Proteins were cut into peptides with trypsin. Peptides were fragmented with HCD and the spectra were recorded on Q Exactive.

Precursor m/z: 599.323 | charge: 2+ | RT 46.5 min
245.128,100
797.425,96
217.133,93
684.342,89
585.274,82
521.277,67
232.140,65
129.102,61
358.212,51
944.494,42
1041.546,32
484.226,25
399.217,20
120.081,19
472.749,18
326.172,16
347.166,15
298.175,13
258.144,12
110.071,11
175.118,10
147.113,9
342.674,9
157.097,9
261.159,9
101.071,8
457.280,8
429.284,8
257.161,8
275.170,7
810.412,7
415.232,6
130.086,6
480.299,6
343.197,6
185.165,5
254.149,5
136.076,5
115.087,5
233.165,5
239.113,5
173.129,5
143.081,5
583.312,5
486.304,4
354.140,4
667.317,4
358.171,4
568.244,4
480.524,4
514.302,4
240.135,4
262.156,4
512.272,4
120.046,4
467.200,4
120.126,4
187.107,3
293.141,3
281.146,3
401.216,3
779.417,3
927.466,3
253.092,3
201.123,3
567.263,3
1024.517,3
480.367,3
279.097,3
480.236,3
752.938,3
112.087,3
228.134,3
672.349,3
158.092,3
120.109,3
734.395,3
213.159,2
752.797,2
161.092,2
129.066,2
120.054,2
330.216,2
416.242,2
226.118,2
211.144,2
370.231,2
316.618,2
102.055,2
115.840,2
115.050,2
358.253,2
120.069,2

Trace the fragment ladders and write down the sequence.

Precursor neutral mass is 1196.631 Da (m/z 599.323, charge state 2+).

Here is the y series, read from the C-terminus and starting from water plus a proton (19.018):
y1 175.118: +156.100 = R
y2 232.140: +57.022 = G
y3 347.166: +115.026 = D
y4 484.226: +137.060 = H
y5 585.274: +101.048 = T
y6 684.342: +99.068 = V
y7 797.425: +113.083 = L/I
y8 944.494: +147.069 = F
y9 1041.546: +97.052 = P
From the end of the y ladder to the whole peptide (MH+): 156.09 = a mass that would fit R, or G + V

For the b series, read from the N-terminus and start from a proton (1.007):
b ion 157.097: +156.090 = a mass that would fit R, or G + V
b ion 254.149: +97.052 = P
b ion 401.216: +147.067 = F
b ion 514.302: +113.086 = L/I

Combined: [gap 156.090]PFLVTHDGR. These steps give only the mass of each gap. Each L may be isoleucine.

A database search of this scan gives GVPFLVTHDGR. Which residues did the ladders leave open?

GV accounts for the 156.090 gap (calc. 156.090).
The peptide's calculated mass is 1196.630 Da.

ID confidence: confident, 99%
Peak annotations: y_1 175.118, y_2 232.140, y_3 347.166, y_4 484.226, y_5 585.274, y_5(2+) 293.141, y_6 684.342, y_6(2+) 342.674, y_7 797.425, y_7(2+) 399.217, y_8 944.494, y_8(2+) 472.749, y_9 1041.546, y_9(2+) 521.277, b_2 157.097, b_3 254.149, b_4 401.216, b_5 514.302, y_1-17 158.092, y_4-17 467.200, y_5-18 567.263, y_5-17 568.244, y_6-17 667.317, y_7-18 779.417, y_8-17 927.466, y_9-17 1024.517, a_2 129.102, a_5 486.304, int. VT-28 173.129, int. LV-28 185.165, int. VT 201.123, int. LV 213.159, int. PF-28 217.133, int. FL-28 233.165, int. TH 239.113, int. PF 245.128, int. HD 253.092, int. FL 261.159, int. THD 354.140, int. PFL 358.212, int. VPFL 457.280, H immonium 110.071, R-17 immonium 112.087, F immonium 120.081